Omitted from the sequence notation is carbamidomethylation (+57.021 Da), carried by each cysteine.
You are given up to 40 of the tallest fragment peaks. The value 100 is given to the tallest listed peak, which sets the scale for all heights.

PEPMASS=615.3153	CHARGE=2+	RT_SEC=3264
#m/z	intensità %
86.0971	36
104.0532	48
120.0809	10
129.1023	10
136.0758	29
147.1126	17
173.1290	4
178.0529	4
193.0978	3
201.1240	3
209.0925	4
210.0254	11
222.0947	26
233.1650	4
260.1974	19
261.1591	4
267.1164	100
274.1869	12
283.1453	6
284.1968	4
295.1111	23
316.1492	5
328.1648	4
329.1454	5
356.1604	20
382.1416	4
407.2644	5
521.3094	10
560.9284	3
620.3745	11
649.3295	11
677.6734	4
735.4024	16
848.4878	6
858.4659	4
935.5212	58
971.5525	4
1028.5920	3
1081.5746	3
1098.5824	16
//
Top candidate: MYSLDVNFLK
Confidence: 0.99
Modifications: none; Elemental formula: C57H88N12O16S; Protein: Slr1275 protein (slr1275, P74187); Species: Synechocystis sp.; Stretches of unproven order: none
Peak annotations: 147.1126 y1, 260.1974 y2, 407.2644 y3, 521.3094 y4, 620.3745 y5, 735.4024 y6, 848.4878 y7, 935.5212 y8, 1098.5824 y9, 295.1111 b2, 382.1416 b3, 129.1023 y1-H2O, 267.1164 a2, 173.1290 int(SL-CO), 201.1240 int(SL), 233.1650 int(FL-CO), 261.1591 int(FL), 316.1492 int(SLD), 329.1454 int(DVN), 86.0971 Imm-L/I, 104.0532 Imm-M, 120.0809 Imm-F, 136.0758 Imm-Y

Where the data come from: Origin (species): Synechocystis sp. PCC 6803 substr. GT-I. The sample: strain: PCC 6803 substrain GT-I; material: cells; medium: BG-11; setting: turbidostat photobioreactor, artificial day-night light regime, 7% CO2. The protease here was trypsin. Mass spectrometer Q Exactive HF, fragmentation HCD.